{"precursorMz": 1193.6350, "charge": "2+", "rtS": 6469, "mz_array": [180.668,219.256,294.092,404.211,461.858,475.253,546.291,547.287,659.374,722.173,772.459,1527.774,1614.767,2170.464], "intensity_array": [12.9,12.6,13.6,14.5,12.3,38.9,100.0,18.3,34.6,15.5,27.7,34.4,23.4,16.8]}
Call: [+26.0157]-YTIAALLSPYSYSTTAVVTNPK
Estimated confidence: low
Measured neutral mass: 2385.255 Da
Peak labels:
  404.21 b3
  475.25 b4
  546.29 b5
  659.37 b6
  772.46 b7
  1527.77 y14

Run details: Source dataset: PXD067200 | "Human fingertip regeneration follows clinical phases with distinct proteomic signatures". The origin of the sample is Homo sapiens. Sample conditions: material: wound fluid; clinical group: fingertip amputation wound; treatment: silicone finger cap. The proteins had been digested by trypsin. Instrument used: Q Exactive HF.